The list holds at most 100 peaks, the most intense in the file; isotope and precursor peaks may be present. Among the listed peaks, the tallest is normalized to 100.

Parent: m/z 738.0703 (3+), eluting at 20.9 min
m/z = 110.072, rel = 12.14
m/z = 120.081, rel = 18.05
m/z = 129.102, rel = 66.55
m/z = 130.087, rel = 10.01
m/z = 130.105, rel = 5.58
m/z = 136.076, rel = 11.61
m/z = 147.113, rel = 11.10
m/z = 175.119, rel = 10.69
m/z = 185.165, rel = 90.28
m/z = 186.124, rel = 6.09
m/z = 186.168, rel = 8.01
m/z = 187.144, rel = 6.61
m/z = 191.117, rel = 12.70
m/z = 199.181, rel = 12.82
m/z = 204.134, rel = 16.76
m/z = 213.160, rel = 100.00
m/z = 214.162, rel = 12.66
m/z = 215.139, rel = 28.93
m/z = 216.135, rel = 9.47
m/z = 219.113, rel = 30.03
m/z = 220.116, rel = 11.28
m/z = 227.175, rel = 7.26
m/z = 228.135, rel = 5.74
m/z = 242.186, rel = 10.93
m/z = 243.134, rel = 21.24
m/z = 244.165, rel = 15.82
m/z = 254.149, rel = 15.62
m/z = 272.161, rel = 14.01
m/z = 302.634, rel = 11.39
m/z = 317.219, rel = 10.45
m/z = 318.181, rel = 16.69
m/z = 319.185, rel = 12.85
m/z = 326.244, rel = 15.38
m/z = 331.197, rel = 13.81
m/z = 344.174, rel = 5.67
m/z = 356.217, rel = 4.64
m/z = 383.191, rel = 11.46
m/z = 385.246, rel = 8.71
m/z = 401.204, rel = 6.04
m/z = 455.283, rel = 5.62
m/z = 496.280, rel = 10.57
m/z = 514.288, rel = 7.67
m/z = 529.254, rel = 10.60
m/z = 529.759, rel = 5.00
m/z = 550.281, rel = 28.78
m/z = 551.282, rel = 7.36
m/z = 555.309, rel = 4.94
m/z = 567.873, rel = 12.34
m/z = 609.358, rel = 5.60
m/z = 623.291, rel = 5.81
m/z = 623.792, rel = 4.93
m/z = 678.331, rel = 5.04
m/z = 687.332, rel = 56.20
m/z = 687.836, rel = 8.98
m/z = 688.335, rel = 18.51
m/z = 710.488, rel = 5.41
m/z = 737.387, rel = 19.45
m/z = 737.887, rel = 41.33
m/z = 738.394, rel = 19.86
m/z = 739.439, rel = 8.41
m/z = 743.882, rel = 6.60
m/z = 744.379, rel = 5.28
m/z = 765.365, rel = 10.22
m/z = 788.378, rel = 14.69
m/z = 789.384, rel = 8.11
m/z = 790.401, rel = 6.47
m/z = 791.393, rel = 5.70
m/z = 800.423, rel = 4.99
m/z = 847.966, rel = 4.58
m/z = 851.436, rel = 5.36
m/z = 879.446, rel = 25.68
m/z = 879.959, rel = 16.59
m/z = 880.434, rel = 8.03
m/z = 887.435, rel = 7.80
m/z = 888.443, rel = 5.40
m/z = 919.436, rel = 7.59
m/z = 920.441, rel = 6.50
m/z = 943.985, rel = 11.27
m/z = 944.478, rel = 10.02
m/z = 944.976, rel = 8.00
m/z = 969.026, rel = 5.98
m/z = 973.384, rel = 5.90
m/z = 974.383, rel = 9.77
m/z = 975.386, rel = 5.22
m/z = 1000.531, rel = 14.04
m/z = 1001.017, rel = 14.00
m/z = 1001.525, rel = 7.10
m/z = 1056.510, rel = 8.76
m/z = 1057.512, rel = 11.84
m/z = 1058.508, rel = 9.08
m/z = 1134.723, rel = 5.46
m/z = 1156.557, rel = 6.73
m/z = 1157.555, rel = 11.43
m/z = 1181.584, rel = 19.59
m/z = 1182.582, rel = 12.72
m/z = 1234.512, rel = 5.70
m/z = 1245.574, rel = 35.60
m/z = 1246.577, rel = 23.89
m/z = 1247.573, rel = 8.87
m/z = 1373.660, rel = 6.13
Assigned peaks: 129.102 -> y1-H2O | 130.087 -> y1-NH3 | 130.105 -> y1-H2O isotope | 147.113 -> y1 | 185.165 -> a2 | 186.168 -> a2 isotope | 213.160 -> b2 | 214.162 -> b2 isotope | 244.165 -> y2 | 254.149 -> internal-GTL-H2O | 272.161 -> internal-GTL | 326.244 -> b3 | 331.197 -> y3 | 344.174 -> y7²⁺ | 356.217 -> internal-LLE | 385.246 -> internal-GTLL | 401.204 -> internal-LEGT | 455.283 -> b4 | 623.291 -> y12²⁺ | 623.792 -> y12²⁺ isotope | 678.331 -> y13-H2O²⁺ | 687.332 -> y7 | 688.335 -> y7 isotope | 743.882 -> y14²⁺ | 744.379 -> y14²⁺ isotope | 788.378 -> y8 | 789.384 -> y8 isotope | 800.423 -> y15²⁺ | 879.446 -> y17²⁺ | 887.435 -> y9 | 888.443 -> y9 isotope | 943.985 -> y18²⁺ | 1000.531 -> y19²⁺ | 1181.584 -> y12-CH4SO | 1182.582 -> y12-CH4SO isotope | 1245.574 -> y12 | 1246.577 -> y12 isotope | 1247.573 -> y12 2nd isotope | 1373.660 -> y13
Plausible peptides:
* VLLEGTLLKPNM(+15.99)VTPGSDSPK: 0.99
Mods: oxidation on M12
Formula: C97H166N24O32S
Monoisotopic mass: 2211.1821 Da
Error: +3.2 ppm
Explained intensity: 51%
Cleavages seen: 13 of 20
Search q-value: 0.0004
Source protein: Fructose-bisphosphate aldolase (LOC100832935, I1GXE4)
Residues: 218-238

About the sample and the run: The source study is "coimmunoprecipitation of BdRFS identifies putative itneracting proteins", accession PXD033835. Sample from Brachypodium distachyon. Experimental condition: material: leaf; health: healthy; extract: co-immunoprecipitation eluate, in-gel trypsin digest. The proteins were cleaved with trypsin. Data were collected with HCD fragmentation on Q Exactive HF.